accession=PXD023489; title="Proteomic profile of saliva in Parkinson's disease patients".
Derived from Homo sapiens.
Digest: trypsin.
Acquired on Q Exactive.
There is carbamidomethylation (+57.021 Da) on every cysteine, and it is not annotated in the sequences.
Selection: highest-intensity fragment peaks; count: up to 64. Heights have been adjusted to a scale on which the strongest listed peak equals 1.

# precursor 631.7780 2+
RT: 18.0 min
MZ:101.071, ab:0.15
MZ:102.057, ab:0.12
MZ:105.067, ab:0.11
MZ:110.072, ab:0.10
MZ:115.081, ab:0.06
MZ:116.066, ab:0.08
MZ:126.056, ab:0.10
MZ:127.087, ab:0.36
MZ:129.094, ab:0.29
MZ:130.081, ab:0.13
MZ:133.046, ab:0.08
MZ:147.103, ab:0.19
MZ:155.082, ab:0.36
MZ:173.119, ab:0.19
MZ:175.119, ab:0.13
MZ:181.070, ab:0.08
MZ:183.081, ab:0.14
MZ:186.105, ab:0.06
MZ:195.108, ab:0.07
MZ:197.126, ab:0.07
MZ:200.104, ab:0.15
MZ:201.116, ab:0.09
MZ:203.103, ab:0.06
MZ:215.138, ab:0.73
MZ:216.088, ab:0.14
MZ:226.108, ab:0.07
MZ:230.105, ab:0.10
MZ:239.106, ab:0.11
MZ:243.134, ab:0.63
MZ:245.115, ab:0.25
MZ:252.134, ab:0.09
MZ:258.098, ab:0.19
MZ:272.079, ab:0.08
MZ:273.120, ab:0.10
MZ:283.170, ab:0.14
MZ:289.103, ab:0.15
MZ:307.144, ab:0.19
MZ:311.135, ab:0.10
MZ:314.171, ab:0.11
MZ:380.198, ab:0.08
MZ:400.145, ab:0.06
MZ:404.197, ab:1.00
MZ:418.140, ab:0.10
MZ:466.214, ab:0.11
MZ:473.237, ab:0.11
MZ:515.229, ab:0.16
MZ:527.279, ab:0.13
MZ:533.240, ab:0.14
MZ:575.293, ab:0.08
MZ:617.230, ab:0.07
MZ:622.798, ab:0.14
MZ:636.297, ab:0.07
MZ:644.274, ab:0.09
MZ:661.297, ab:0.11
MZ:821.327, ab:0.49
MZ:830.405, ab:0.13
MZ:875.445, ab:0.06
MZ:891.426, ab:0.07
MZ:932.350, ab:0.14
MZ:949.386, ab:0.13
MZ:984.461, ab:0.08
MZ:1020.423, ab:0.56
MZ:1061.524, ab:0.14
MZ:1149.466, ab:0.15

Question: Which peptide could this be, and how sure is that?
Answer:
* LEAQCQEPCK - firm

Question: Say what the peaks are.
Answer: 307.144: y2, 404.197: y3, 533.240: y4, 661.297: y5, 821.327: y6, 949.386: y7, 1020.423: y8, 1149.466: y9, 243.134: b2, 314.171: b3, 515.229: y4-H2O, 644.274: y5-NH3, 215.138: a2, 200.104: internal AQ, 418.140: internal CQE, 101.071: imm(Q)

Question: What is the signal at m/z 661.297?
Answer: m/z 661.297 is y5: the last 5 residues (QEPCK), charge 1+.